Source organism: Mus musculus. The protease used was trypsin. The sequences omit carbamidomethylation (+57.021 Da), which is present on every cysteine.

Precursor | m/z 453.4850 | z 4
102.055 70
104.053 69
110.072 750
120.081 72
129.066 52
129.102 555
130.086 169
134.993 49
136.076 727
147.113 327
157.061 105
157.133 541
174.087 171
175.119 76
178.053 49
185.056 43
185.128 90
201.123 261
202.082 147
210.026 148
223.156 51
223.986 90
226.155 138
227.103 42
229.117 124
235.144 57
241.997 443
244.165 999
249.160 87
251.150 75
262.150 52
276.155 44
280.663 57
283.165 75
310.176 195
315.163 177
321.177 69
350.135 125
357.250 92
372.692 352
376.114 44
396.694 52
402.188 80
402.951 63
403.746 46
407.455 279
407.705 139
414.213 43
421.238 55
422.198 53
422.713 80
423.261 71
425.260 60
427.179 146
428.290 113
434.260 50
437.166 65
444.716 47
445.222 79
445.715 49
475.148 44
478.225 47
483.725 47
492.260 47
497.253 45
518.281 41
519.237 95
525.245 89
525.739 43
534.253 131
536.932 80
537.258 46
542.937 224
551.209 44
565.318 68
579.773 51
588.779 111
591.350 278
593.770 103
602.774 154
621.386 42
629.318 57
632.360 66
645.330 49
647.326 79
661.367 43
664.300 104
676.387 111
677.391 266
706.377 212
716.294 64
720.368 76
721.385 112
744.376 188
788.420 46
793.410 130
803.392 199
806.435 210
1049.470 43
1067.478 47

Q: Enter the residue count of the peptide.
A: Number of residues: 15.

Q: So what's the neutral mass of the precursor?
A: Applying (m/z − 1.00728) × 4 yields 1809.911 Da.

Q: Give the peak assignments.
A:
- 147.113: y_1 +K
- 310.176: y_2 +Y
- 423.261: y_3 +I
- 280.663: y_4++ +H
- 661.367: y_5 +T
- 497.253: y_12+++
- 542.937: y_13+++ +H
- 407.455: y_13++++
- 185.128: b_2 +AI
- 793.410: b_7
- 519.237: b_9++ +ED
- 129.102: y_1-H2O
- 130.086: y_1-NH3
- 157.133: a_2
- 414.213: internal-HIY
- 102.055: immonium E
- 110.072: immonium H
- 136.076: immonium Y
- 407.705: y_13++++ 13C

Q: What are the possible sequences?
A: AIHSNNREDITHIYK, high, 99%